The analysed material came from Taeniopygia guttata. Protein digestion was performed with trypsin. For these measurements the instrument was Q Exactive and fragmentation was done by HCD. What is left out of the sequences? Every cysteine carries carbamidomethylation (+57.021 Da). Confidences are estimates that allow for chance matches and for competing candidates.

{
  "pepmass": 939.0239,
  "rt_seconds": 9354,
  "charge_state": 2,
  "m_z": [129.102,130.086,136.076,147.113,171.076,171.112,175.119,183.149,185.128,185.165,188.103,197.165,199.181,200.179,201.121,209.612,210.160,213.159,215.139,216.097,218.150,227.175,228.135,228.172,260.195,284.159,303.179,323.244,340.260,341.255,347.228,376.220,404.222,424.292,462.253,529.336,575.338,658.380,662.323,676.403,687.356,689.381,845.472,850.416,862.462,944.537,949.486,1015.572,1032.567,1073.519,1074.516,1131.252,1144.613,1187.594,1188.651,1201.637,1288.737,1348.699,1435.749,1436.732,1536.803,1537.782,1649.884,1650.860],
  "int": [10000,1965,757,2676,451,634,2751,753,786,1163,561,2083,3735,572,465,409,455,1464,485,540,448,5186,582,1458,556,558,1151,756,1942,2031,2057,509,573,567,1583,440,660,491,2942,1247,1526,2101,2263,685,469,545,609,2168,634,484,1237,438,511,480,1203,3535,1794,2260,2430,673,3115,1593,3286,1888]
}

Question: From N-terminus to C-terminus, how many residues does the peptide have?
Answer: Residues: 17.

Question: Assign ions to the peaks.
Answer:
129.10: y_1-H2O
130.09: y_1-NH3
147.11: y_1
171.11: int AV
185.17: int VL-CO
200.18: a_2
201.12: int SI
210.16: b_2-H2O
213.16: int VL
215.14: int LT
228.14: int NL
228.17: b_2
260.20: y_2
323.24: b_3-H2O
341.26: b_3
347.23: y_3
424.29: b_4-H2O
462.25: y_4
529.34: b_5
575.34: y_5
658.38: b_6-H2O
676.40: b_6
689.38: y_6
845.47: y_7
862.46: b_8
944.54: y_8
1015.57: y_9
1032.57: b_10
1144.61: y_10
1188.65: b_11
1201.64: y_11
1348.70: y_12
1435.75: y_13
1536.80: y_14
1649.88: y_15

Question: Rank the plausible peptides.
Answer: {"KVLTSFGEAVK(fo)NLDSIK": 0.90}

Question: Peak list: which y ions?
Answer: y1, y2, y3, y4, y5, y6, y7, y8, y9, y10, y11, y12, y13, y14 and y15.